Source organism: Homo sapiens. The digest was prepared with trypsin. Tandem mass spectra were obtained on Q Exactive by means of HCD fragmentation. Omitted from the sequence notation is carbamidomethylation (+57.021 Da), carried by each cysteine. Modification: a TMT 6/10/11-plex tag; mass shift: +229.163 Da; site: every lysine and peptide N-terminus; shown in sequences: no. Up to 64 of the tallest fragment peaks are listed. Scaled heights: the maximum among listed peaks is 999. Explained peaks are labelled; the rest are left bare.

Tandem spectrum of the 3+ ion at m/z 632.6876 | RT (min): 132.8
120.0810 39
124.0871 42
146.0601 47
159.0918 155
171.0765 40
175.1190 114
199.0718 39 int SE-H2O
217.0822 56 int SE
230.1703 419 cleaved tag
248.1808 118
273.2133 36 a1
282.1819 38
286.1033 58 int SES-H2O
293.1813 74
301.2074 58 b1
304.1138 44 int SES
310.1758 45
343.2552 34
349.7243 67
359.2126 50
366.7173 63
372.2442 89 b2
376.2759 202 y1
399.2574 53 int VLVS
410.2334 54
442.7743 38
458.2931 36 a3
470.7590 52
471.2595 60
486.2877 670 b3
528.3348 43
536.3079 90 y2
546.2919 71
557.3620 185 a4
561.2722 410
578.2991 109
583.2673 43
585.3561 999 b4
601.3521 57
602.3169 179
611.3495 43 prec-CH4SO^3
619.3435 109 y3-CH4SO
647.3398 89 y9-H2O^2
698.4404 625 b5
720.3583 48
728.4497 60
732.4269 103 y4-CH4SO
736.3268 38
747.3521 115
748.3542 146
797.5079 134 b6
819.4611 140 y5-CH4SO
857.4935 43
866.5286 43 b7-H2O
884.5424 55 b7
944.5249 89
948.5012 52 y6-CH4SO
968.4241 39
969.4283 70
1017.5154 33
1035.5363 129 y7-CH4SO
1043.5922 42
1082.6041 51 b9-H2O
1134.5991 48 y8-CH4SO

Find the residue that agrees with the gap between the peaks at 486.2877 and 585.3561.
It works out to 99.0684, which fits valine (V) (residue mass 99.0684).

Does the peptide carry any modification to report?
Yes, report oxidation on M11.

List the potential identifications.
AANVLVSESLM[+15.9949]CK, probable, 90%

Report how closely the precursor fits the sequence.
Calc. m/z 632.6827, error +7.8 ppm.

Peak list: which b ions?
b1, b2, b3, b4, b5, b6 and b7.